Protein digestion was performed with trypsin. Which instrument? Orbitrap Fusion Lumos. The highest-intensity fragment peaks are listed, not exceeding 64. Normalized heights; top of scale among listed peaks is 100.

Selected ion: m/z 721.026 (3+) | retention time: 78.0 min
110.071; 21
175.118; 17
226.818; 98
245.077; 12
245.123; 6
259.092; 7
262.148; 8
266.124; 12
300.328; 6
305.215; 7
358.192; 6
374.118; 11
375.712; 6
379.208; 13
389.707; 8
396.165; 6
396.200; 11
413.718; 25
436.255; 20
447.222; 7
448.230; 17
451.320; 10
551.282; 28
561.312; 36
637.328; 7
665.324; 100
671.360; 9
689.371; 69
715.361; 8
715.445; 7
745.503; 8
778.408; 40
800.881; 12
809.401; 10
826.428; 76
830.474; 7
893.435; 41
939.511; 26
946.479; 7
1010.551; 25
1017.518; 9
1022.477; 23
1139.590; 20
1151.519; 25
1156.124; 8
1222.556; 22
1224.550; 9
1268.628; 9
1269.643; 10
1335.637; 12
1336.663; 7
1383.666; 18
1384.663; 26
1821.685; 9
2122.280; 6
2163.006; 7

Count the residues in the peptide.
The peptide is 15 residues long.

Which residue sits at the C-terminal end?
R (arginine).

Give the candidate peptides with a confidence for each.
[TMTpro]-MDNIDEEALHQIWSR
Confidence in the match: 99%

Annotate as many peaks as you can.
b3: 665.324
y6: 826.428
y5: 689.371
b5: 893.435
b4: 778.408
y4: 561.312
b2: 551.282
y11 M+1: 1384.663
y7: 939.511
b7: 1151.519
y8: 1010.551
y6 2+: 413.718
b6: 1022.477
b8: 1222.556
H immonium: 110.071
b1: 436.255
y9: 1139.590
y11: 1383.666
y3: 448.230
y1: 175.118
internal LHQ: 379.208
b9: 1335.637
internal HQ: 266.124
internal DE: 245.077
b11 2+: 800.881
internal DEE: 374.118
y6-NH3: 809.401
y5-H2O: 671.360
y10: 1268.628
y2: 262.148
internal EE: 259.092
a3: 637.328
whole tag: 305.215
y2-NH3: 245.123

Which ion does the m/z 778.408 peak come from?
At m/z 778.408 the ion is b4, which denotes the first 4 residues (MDNI), charge 1+.